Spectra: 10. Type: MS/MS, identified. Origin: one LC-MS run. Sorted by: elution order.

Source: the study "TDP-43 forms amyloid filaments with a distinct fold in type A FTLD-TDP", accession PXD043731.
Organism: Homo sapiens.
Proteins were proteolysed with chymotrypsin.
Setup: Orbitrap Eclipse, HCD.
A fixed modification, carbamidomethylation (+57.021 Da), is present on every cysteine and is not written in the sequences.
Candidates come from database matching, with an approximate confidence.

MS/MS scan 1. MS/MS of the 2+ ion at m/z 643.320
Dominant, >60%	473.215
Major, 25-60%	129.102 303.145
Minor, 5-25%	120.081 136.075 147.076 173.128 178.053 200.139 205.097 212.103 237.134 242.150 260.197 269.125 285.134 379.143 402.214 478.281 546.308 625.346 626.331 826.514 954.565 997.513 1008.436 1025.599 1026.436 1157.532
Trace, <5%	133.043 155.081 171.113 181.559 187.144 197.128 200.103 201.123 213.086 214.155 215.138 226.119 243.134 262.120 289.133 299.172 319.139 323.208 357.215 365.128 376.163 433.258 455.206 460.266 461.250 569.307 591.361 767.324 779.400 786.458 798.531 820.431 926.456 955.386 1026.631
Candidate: KCAFMETSAKL (probable)
Interpreted peaks: y2 (260.197); y7 (779.400); y8 (926.456); y9 (997.513); y10 (1157.532); b2 (289.133); b6 (767.324); b8 (955.386); b9 (1026.436); b9-H2O (1008.436); Imm-F (120.081); Imm-C(cam) (133.043)

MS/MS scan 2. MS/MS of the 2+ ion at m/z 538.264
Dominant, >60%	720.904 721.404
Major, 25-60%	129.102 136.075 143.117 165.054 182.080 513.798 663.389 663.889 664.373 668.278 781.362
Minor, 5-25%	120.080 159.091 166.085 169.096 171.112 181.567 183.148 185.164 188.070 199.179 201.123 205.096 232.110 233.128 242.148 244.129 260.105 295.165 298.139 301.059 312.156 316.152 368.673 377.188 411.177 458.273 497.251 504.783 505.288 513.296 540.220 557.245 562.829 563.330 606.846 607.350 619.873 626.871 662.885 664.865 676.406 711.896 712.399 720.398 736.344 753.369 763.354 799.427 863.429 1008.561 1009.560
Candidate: SWHEQILY (confident)
Interpreted peaks: y1 (182.080); y2 (295.165); b3 (411.177); b4 (540.220); b5 (668.278); b6 (781.362); b6-H2O (763.354); a6 (753.369); Imm-Y (136.075); Imm-W (159.091)

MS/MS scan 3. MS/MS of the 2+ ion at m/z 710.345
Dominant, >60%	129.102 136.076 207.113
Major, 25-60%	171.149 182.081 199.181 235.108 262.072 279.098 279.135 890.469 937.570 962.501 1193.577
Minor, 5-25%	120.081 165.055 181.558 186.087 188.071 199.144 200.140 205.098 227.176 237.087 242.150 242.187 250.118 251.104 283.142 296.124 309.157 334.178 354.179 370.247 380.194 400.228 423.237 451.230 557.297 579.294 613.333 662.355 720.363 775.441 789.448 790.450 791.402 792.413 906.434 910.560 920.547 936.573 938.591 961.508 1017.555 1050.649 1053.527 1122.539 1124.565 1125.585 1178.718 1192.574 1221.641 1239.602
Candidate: SFVAKEIDYANY (confident)
Interpreted peaks: y1 (182.081); y2 (296.124); b2 (235.108); b3 (334.178); b6 (662.355); b7 (775.441); b8 (890.469); b9 (1053.527); b10 (1124.565); y2-NH3 (279.098); a2 (207.113); Imm-F (120.081); Imm-Y (136.076)

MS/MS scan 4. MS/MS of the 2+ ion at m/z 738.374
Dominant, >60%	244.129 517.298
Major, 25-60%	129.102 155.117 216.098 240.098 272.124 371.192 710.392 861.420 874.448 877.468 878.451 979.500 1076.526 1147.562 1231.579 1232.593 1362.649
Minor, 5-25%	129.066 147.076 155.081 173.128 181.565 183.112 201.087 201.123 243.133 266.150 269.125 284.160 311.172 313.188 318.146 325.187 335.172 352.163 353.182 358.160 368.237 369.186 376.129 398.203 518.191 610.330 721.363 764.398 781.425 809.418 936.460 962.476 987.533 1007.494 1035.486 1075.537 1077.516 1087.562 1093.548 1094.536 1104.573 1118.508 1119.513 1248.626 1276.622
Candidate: ISQCIDEIKQEL (confident)
Interpreted peaks: y4 (517.298); y7 (874.448); y8 (987.533); y9 (1147.562); y11 (1362.649); b2 (201.123); y2-H2O (243.133); y3-H2O (371.192); b2-H2O (183.112); b3-H2O (311.172); a2 (173.128); int(IDE) (358.160); int(SQC) (376.129); int(CIDE) (518.191)

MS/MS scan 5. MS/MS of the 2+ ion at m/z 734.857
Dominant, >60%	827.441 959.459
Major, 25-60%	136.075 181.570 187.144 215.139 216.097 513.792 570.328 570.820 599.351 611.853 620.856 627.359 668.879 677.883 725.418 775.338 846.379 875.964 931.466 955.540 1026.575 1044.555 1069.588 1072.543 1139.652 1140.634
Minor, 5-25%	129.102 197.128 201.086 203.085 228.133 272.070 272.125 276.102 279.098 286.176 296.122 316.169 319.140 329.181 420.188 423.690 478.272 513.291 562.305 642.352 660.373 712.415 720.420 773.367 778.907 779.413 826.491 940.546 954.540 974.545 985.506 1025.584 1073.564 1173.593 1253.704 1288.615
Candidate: QRDYPDALITNY (probable)
Interpreted peaks: y2 (296.122); b6 (775.338); b7 (846.379); b7++ (423.690); b8 (959.459); b9 (1072.543); b10 (1173.593); y2-NH3 (279.098); a8 (931.466); a9 (1044.555); Imm-Y (136.075)

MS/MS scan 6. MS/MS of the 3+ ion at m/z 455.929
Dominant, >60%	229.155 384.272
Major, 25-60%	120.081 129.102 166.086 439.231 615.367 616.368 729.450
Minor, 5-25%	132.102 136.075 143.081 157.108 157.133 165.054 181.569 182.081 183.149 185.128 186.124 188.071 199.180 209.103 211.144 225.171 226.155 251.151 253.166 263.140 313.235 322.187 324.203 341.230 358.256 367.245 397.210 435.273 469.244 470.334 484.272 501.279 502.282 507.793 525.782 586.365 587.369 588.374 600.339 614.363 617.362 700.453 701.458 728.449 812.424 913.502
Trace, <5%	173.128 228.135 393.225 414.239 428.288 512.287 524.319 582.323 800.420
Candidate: LGKTEAEIAHIAL (probable)
Interpreted peaks: y1 (132.102); y5 (524.319); b6 (600.339); b9 (913.502); b10++ (525.782); b11++ (582.323); y2-H2O (185.128); y4-H2O (435.273)

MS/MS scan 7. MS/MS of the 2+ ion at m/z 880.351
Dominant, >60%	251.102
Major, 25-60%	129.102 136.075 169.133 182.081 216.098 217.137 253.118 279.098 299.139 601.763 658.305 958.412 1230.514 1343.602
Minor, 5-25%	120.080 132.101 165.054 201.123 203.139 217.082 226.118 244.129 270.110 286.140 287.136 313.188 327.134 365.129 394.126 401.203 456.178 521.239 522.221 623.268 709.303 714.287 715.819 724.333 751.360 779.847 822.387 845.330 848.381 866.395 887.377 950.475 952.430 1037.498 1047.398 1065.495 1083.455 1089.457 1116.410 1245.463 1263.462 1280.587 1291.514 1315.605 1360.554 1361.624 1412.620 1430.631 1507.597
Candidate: IMDDFQHAMSDSEAY (probable)
Interpreted peaks: y1 (182.081); y2 (253.118); b7 (887.377); b8 (958.412); b9 (1089.457); b11 (1291.514); b13 (1507.597); b12-H2O (1360.554); a2 (217.137); Imm-F (120.080); Imm-Y (136.075)

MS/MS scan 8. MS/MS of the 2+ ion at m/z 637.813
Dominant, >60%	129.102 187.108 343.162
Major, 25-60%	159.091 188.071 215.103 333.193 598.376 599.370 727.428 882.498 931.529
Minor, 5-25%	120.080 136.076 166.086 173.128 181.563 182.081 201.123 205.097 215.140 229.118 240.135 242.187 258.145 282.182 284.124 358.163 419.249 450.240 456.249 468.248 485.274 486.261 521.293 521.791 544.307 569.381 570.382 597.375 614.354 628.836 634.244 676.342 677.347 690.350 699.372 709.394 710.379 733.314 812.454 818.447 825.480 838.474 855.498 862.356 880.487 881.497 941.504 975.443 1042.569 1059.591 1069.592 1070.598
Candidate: LSVIEVCGHNF (probable)
Interpreted peaks: y1 (166.086); y5 (634.244); y6 (733.314); y7 (862.356); y8 (975.443); b2 (201.123); b3-H2O (282.182); a2 (173.128); Imm-F (120.080)

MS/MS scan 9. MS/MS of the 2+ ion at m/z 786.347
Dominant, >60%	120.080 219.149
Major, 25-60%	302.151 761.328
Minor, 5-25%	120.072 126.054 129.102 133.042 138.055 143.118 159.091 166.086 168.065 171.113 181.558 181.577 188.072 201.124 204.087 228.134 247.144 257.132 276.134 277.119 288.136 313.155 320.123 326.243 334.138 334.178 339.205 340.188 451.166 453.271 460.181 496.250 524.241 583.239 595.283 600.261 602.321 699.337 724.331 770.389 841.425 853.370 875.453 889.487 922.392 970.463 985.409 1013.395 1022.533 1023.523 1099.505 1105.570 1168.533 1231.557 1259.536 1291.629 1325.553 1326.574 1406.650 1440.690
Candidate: FVSIDAHAEECFF (confident)
Interpreted peaks: y1 (166.086); y2 (313.155); y11 (1325.553); b2 (247.144); b3 (334.178); b7 (770.389); b8 (841.425); b9 (970.463); b10 (1099.505); b11 (1259.536); a2 (219.149); Imm-F (120.080); Imm-C(cam) (133.042)

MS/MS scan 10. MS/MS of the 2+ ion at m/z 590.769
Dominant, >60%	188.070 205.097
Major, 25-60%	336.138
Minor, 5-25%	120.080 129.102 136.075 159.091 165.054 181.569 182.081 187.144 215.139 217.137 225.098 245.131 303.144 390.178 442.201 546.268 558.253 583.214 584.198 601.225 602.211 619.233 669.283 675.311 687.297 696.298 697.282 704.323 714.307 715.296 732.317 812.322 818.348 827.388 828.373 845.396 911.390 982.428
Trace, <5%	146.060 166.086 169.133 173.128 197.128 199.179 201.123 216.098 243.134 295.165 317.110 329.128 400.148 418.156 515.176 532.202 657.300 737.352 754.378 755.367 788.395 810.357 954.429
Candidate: SGASDNSIIMW (confident)
Interpreted peaks: y1 (205.097); y2 (336.138); b3 (216.098); b5 (418.156); b6 (532.202); b7 (619.233); b8 (732.317); b9 (845.396); b5-H2O (400.148); b6-NH3 (515.176); b7-H2O (601.225); b7-NH3 (602.211); b8-H2O (714.307); b8-NH3 (715.296); b9-H2O (827.388); b9-NH3 (828.373); a8 (704.323); int(SDN) (317.110); Imm-W (159.091)